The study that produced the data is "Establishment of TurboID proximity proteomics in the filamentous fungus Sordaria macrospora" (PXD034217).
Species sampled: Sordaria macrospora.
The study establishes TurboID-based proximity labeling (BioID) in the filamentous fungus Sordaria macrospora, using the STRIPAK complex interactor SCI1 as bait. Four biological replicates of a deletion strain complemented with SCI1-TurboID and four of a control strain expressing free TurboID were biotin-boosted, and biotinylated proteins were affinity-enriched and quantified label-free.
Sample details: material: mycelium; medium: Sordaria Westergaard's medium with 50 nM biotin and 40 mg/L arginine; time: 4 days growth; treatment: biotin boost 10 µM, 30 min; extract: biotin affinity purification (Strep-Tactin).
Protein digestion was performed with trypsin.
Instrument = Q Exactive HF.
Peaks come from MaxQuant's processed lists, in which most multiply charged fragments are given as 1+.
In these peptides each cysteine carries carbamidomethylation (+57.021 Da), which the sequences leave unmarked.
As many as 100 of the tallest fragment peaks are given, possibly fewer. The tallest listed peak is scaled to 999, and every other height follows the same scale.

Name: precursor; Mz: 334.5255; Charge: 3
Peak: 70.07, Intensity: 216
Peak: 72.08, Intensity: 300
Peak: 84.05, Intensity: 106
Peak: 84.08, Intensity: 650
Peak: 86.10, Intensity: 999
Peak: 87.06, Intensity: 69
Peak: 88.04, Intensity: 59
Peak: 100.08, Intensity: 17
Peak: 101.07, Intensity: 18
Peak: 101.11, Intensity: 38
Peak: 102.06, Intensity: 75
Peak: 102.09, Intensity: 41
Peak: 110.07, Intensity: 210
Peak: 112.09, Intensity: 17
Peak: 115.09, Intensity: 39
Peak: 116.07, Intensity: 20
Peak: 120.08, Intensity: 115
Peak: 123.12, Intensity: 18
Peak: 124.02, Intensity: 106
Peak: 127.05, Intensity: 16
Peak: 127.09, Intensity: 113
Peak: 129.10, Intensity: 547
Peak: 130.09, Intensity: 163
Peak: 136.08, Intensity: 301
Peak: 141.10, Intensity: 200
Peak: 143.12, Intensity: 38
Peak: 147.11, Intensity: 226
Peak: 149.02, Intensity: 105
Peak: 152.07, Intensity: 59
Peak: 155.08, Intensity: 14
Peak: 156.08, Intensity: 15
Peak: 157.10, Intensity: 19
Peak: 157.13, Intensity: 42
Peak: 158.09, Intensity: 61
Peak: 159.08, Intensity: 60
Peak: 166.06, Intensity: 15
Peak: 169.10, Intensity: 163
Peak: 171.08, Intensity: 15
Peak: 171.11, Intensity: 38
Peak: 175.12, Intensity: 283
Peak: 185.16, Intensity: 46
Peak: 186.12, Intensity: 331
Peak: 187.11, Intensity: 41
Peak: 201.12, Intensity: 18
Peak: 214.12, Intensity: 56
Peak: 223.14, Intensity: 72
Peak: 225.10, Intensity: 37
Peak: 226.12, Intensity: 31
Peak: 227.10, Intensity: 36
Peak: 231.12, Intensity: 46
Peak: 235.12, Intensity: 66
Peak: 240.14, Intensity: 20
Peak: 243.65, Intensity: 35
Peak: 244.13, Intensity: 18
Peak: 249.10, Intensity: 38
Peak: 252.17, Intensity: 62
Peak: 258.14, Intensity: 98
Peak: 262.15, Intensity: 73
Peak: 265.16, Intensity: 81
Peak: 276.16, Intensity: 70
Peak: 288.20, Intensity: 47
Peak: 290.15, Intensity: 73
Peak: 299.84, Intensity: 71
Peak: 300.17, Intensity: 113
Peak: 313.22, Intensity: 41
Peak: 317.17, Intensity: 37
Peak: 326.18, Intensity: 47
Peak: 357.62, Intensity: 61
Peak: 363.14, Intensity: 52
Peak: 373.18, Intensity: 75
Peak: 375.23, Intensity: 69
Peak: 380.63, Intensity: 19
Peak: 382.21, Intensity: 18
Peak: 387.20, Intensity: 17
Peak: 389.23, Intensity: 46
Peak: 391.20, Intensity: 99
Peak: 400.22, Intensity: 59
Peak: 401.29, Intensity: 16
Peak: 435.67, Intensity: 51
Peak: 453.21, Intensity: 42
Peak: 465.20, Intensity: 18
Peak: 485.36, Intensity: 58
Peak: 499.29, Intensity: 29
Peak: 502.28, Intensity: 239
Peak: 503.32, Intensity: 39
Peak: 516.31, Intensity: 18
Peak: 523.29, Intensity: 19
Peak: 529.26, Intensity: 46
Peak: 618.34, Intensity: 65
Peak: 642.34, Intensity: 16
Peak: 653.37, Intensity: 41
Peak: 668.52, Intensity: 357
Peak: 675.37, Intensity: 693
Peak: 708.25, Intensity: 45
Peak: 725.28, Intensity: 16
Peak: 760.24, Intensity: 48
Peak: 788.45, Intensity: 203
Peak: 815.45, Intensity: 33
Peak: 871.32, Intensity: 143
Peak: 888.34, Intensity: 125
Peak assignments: 147.11 = y_1 | 276.16 = y_2 | 375.23 = y_3 | 503.32 = y_4 | 252.17 = y_4++ | 618.34 = y_5 | 675.37 = y_6 | 788.45 = y_7 | 214.12 = b_2 | 129.10 = y_1-H2O | 130.09 = y_1-NH3 | 258.14 = y_2-H2O | 243.65 = y_4-NH3++ | 87.06 = a_1 | 186.12 = a_2 | 400.22 = int(GDKV) | 72.08 = immonium V | 84.05 = immonium E-H2O | 84.08 = immonium K-NH3 | 86.10 = immonium L/I | 88.04 = immonium D | 101.11 = immonium K | 102.06 = immonium E
Candidates:
1) NVLGDKVEK (confidence 0.99)
Mods: none; Monoisotopic mass: 1000.5553 Da; Precursor error: -0.6 ppm; From protein: Histidine kinase/HSP90-like ATPase domain-containing protein (SMACR_04445, A0A8S8ZWW4); Species: Sordaria macrospora; Residues whose order the peaks leave open: N1-V2